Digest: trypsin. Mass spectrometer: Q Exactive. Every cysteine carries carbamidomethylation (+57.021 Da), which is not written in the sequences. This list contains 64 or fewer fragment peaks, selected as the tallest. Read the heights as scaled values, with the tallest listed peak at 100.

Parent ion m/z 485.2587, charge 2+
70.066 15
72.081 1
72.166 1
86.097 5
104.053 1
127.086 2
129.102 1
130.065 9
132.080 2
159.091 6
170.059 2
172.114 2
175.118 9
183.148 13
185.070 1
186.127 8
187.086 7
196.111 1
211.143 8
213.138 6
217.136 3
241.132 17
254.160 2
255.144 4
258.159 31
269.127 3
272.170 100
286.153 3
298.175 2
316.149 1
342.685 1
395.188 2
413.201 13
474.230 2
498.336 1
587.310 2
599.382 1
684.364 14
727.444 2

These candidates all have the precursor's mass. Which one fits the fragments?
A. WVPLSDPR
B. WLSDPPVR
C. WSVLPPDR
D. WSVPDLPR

Choice A (WVPLSDPR).

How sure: secure
Ion assignments:
  272.170 y2
  258.159 a2
  70.066 immonium P
  684.364 y6
  413.201 int(PLSD)
  183.148 int(PL-CO)
  175.118 y1
  211.143 int(PL)
  159.091 immonium W
  86.097 immonium L/I
  255.144 y2-NH3
  286.153 b2
  254.160 y2-H2O
  474.230 y4
  587.310 y5
  298.175 int(PLS)
  72.081 immonium V
  342.685 y6^2+
  316.149 int(LSD)